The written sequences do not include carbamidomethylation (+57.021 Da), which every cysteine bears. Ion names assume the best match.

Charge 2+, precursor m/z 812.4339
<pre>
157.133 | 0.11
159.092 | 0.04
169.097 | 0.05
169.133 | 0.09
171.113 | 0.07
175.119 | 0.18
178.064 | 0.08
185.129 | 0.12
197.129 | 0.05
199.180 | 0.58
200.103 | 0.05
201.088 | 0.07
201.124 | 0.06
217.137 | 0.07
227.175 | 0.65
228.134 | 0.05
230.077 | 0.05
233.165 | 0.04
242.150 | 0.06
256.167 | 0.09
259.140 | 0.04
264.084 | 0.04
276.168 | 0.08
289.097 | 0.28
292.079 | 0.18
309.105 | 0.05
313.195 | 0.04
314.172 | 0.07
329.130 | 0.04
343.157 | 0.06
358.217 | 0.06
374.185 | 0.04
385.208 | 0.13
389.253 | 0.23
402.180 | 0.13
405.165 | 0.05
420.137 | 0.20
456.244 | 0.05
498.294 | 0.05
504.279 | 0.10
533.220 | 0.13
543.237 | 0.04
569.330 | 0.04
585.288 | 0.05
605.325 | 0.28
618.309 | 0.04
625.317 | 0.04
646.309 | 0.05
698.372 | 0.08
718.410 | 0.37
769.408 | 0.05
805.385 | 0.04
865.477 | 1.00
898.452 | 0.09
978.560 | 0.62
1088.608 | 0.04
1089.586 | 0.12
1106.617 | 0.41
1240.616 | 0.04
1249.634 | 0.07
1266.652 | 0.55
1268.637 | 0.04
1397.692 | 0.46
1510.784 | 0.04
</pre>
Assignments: 175.119 y1, 276.168 y2, 389.253 y3, 504.279 y4, 605.325 y5, 718.410 y6, 865.477 y7, 978.560 y8, 1106.617 y9, 1266.652 y10, 1397.692 y11, 1510.784 y12, 227.175 b2, 358.217 b3, 646.309 b5, 259.140 y2-NH3, 1088.608 y9-H2O, 1089.586 y9-NH3, 1249.634 y10-NH3, 625.317 y10-NH3++, 199.180 a2, 618.309 a5, 242.150 internal QI, 264.084 internal MC-CO, 289.097 internal CQ, 292.079 internal MC, 402.180 internal CQI, 405.165 internal LMC, 420.137 internal MCQ, 533.220 internal LMCQ
Candidate peptides:
- ILMCQIFLTDITR | 0.99
Error: +0.5 ppm
Intensity explained: 77%
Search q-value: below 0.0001
From protein: RidA family protein (Rmet_1158, Q1LP82)
Protein positions: 65-77
Residues the ladder does not order: none

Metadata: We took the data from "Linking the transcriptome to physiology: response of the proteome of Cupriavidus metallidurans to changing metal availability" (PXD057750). Source organism: Cupriavidus metallidurans CH34. Sample conditions: medium: Tris-buffered mineral salt medium with sodium gluconate. Peptides were produced with trypsin as the protease. Instrument and fragmentation method: Orbitrap Exploris 480, HCD.